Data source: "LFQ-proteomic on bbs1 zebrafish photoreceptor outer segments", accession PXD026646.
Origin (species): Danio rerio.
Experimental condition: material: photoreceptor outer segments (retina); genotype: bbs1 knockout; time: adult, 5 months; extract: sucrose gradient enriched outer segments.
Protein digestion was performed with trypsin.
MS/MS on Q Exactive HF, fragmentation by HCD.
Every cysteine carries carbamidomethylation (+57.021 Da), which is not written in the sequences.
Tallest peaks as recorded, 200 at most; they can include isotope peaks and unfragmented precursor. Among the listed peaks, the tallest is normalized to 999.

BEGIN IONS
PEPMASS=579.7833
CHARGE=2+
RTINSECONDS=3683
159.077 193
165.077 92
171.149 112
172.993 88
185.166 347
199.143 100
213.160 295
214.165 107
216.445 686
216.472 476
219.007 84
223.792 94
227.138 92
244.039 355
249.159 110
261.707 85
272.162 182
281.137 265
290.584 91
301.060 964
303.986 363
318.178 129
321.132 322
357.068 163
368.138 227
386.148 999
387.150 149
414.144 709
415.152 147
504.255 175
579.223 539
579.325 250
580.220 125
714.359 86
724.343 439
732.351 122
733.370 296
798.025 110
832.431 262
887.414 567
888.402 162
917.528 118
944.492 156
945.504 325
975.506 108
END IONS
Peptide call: TGLYGYWGNK
Probability: 99%
Bonds covered: 5 of 9; Source protein: Inositol polyphosphate 5-phosphatase Ka isoform X1 (inpp5ka, A0A8M3AHJ9); Position in protein: 190-199; Species: Danio rerio; Observed mass: 1157.552 Da
Labelled peaks:
- b2, 159.077
- b3, 272.162
- y3, 318.178
- y4, 504.255
- y6, 724.343
- y7, 887.414